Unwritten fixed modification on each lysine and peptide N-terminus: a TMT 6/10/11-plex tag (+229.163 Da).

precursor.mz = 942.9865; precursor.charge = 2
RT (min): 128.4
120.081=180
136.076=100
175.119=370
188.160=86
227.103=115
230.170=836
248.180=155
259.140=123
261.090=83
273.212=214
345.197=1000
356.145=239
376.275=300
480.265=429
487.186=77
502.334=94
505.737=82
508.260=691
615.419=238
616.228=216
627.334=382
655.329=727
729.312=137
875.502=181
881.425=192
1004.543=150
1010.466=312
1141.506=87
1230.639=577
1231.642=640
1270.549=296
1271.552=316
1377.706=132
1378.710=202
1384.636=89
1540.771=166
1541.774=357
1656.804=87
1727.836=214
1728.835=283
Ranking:
#1 DYFPEEMEILLTR (prob. 0.99)
Monoisotopic mass: 1883.9542 Da | Mass error: +2.3 ppm | Matched intensity: 83% | Bond coverage: 9 of 12 | Protein: Cation-transporting ATPase (anne, A8DZ26) | Species: Drosophila melanogaster | Order not shown by the fragments: P4-E5, L10-T12
Interpreted peaks: 120.081 = imm. F; 136.076 = imm. Y; 175.119 = y1; 227.103 = int PE; 230.170 = whole tag; 259.140 = y2-NH3; 261.090 = int EM; 345.197 = b1; 356.145 = int PEE; 480.265 = a2; 487.186 = int PEEM; 502.334 = y4; 508.260 = b2; 615.419 = y5; 616.228 = int PEEME; 627.334 = a3; 655.329 = b3; 729.312 = int PEEMEI; 875.502 = y7; 881.425 = b5; 1004.543 = y8; 1010.466 = b6; 1141.506 = b7; 1230.639 = y10; 1231.642 = y10 isotope; 1270.549 = b8; 1271.552 = b8 isotope; 1377.706 = y11; 1378.710 = y11 isotope; 1540.771 = y12

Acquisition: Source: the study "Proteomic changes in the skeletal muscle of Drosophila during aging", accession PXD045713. The sample derives from Drosophila melanogaster. The sample: run type: fraction series; strain: w1118; material: thorax (skeletal muscle), male; mixed conditions: age 1 week and 8 weeks; fraction: 13. Digestion was done with trypsin. Instrument and fragmentation method: Orbitrap Fusion, HCD.